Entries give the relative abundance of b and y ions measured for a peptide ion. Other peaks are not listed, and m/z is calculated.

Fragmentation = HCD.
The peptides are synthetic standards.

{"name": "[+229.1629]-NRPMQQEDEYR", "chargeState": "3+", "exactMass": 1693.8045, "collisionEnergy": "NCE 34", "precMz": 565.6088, "mz_array": [175.119,250.661,299.187,338.182,344.213,364.707,428.737,467.225,492.766,500.314,557.287,582.252,598.256,614.801,679.322,711.294,760.854,967.412,1098.452,1195.505,1357.637], "intensity_array": [0.300,0.080,0.010,0.790,0.020,0.030,0.060,0.290,0.060,0.020,0.120,0.110,0.020,1.000,0.940,0.050,0.110,0.040,0.010,0.040,0.010], "assignment": ["y1","b2++","b3++","y2","b1","b4++","b5++","y3","b6++","b2","b7++","y4","y9++","b8++","b9++","y5","b10++","y7","y8","y9","b9"]}

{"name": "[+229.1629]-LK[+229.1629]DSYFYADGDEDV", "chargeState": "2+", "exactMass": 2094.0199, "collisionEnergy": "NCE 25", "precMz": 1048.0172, "mz_array": [649.231,688.387,700.512,720.268,723.905,781.419,809.930,815.539,867.443,883.332,902.571,931.964,989.478,1212.703,1280.495,1375.766,1446.803], "intensity_array": [0.030,0.170,0.030,0.070,0.230,1.000,0.090,0.210,0.530,0.050,0.020,0.350,0.850,0.050,0.060,0.050,0.050], "assignment": ["y6","b7++","b2","y7","b8++","b9++","b10++","b3","b11++","y8","b4","b12++","b13++","b6","y11","b7","b8"]}

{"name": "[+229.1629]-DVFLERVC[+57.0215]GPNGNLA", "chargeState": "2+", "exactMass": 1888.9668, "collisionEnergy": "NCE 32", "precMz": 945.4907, "mz_array": [203.139,345.197,444.266,585.299,591.334,624.834,642.321,653.345,704.418,758.893,787.403,802.351,833.461,844.425,900.967,989.562,1057.521,1088.630,1186.563,1248.661,1299.647,1446.716,1545.784], "intensity_array": [0.050,0.760,0.360,0.090,0.270,0.060,0.100,0.030,0.140,0.180,0.170,0.050,0.210,1.000,0.500,0.040,0.140,0.070,0.090,0.060,0.060,0.100,0.090], "assignment": ["y2","b1","b2","y6","b3","b8++","y7","b9++","b4","b11++","b12++","y8","b5","b13++","b14++","b6","y10","b7","y11","b8","y12","y13","y14"]}

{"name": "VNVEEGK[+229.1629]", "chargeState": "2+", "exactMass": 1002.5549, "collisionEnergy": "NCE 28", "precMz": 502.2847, "mz_array": [214.119,313.187,346.195,376.276,395.729,433.297,442.230,452.750,562.340,571.272,691.382,790.451], "intensity_array": [1.000,0.330,0.040,0.100,0.130,0.690,0.120,0.050,0.840,0.050,0.850,0.390], "assignment": ["b2","b3","y4++","y1","y5++","y2","b4","y6++","y3","b5","y4","y5"]}

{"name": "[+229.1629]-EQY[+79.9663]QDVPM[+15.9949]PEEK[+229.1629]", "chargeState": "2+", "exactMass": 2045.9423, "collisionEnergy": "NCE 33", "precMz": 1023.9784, "mz_array": [359.213,376.276,487.271,505.318,730.301,731.414,858.360,878.449,973.387,975.502,1072.455,1074.570,1169.508,1189.597,1316.543,1671.681], "intensity_array": [0.280,0.350,0.170,0.210,0.110,0.560,0.110,0.020,1.000,0.860,0.790,0.140,0.030,0.030,0.090,0.040], "assignment": ["b1","y1","b2","y2","b3","y4","b4","y5","b5","y6","b6","y7","b7","y8","b8","b11"]}

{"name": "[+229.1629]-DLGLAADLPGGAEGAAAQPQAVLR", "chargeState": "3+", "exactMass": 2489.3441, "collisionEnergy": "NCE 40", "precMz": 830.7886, "mz_array": [175.119,288.203,345.197,387.271,458.281,515.303,586.367,628.387,683.420,699.424,770.461,811.478,882.516,885.488,953.553,998.572,1024.590,1081.611,1152.646,1209.668,1210.654,1281.691,1338.712,1395.734,1492.787], "intensity_array": [0.160,0.040,0.090,0.040,0.080,0.170,0.020,0.280,0.400,0.250,0.110,0.120,0.220,1.000,0.180,0.320,0.070,0.200,0.020,0.020,0.080,0.030,0.030,0.070,0.070], "assignment": ["y1","y2","b1","y3","b2","b3","y5","b4","y6","b5","b6","y7","y8","b7","y9","b8","y10","y11","b10","b11","y12","y13","y14","y15","y16"]}

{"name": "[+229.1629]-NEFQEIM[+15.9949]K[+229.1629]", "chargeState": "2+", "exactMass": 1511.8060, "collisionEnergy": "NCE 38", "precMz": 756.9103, "mz_array": [344.213,376.276,473.256,523.311,620.324,636.395,748.383,765.438,877.425,893.496,990.509,1040.565,1137.545], "intensity_array": [0.590,0.630,1.000,0.110,0.480,0.070,0.590,0.060,0.850,0.040,0.380,0.030,0.030], "assignment": ["b1","y1","b2","y2","b3","y3","b4","y4","b5","y5","b6","y6","b7"]}

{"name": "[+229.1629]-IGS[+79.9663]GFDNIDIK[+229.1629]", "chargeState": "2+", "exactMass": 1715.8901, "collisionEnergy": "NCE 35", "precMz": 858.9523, "mz_array": [343.254,376.276,400.276,489.360,604.387,717.471,831.514,886.391,946.541,1000.434,1150.631,1228.545], "intensity_array": [0.370,0.640,0.130,1.000,0.200,0.070,0.280,0.050,0.080,0.030,0.130,0.060], "assignment": ["b1","y1","b2","y2","y3","y4","y5","b6","y6","b7","y8","b9"]}

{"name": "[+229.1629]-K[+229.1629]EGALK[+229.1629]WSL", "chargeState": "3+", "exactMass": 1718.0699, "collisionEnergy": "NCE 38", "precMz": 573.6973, "mz_array": [132.102,219.134,294.218,358.739,387.250,405.213,422.768,479.310,587.428,657.939,750.979,762.471,773.492,844.529,875.555,946.592,957.613,1003.614,1132.656], "intensity_array": [0.051,0.128,0.308,1.000,0.359,0.064,0.641,0.487,0.090,0.359,0.038,0.244,0.192,0.115,0.128,0.064,0.103,0.231,0.115], "assignment": ["y1","y2","b1++","b2++","b3++","y3","b4++","b5++","b1","b6++","b7++","y4","b3","b4","y5","y6","b5","y7","y8"]}

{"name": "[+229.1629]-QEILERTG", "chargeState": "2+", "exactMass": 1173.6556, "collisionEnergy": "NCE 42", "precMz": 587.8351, "mz_array": [177.087,333.188,358.229,462.231,487.271,499.795,575.315,600.355,688.399,713.440,817.441,842.482], "intensity_array": [0.210,0.420,0.350,0.090,0.950,0.170,0.140,1.000,0.290,0.500,0.210,0.280], "assignment": ["y2","y3","b1","y4","b2","b6++","y5","b3","y6","b4","y7","b5"]}

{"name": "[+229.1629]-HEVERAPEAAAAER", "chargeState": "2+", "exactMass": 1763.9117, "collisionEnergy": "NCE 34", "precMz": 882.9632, "mz_array": [175.119,367.229,496.272,521.275,588.310,589.312,595.340,635.331,695.867,724.383,731.386,795.907,814.405,880.484,885.442,951.521,1041.544,1177.616,1590.807], "intensity_array": [1.000,0.160,0.200,0.080,0.470,0.150,0.120,0.270,0.080,0.270,0.090,0.250,0.210,0.160,0.240,0.060,0.130,0.160,0.120], "assignment": ["y1","b1","b2","y10++","y6","b8++","b3","y12++","b11++","b4","b12++","b13++","y8","b5","y9","b6","y10","b8","b13"]}

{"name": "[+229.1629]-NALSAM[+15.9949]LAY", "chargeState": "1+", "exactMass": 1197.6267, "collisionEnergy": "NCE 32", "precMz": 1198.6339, "mz_array": [344.213,415.250,528.334,615.366,686.403,833.439,946.523,1017.560], "intensity_array": [0.320,0.773,0.938,0.917,1.000,0.526,0.309,0.217], "assignment": ["b1","b2","b3","b4","b5","b6","b7","b8"]}

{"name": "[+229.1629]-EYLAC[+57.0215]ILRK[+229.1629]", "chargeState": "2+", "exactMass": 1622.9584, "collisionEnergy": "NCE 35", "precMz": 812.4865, "mz_array": [359.213,376.276,379.776,459.791,495.310,522.276,532.377,551.852,624.852,633.384,635.360,645.461,706.397,866.428,918.576,979.512,989.613,1092.596,1102.697,1248.697,1265.760], "intensity_array": [1.000,0.980,0.020,0.040,0.050,0.750,0.120,0.060,0.260,0.740,0.600,0.130,0.350,0.360,0.300,0.240,0.600,0.250,0.460,0.440,0.780], "assignment": ["b1","y1","y4++","y5++","y6++","b2","y2","y7++","b8++","y8++","b3","y3","b4","b5","y5","b6","y6","b7","y7","b8","y8"]}

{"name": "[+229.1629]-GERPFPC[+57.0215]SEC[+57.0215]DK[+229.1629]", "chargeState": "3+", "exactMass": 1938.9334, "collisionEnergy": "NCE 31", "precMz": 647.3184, "mz_array": [286.671,326.170,376.276,408.732,416.234,434.208,457.258,491.303,537.274,562.749,572.335,580.790,645.311,651.333,684.810,725.326,762.860,780.376,782.840,816.457,827.382,867.408,1027.439,1124.491,1289.615,1368.613], "intensity_array": [0.140,0.050,0.610,0.120,0.090,0.020,0.070,0.130,0.080,0.360,0.090,0.080,0.180,0.280,0.040,0.060,0.130,0.130,1.000,0.060,0.020,0.240,0.100,0.240,0.020,0.070], "assignment": ["b3++","y3++","y1","b5++","b2","y5++","b6++","y2","b7++","y7++","b3","b8++","b9++","y3","y9++","b10++","y10++","y4","b11++","b5","y11++","y5","y6","y7","b9","y9"]}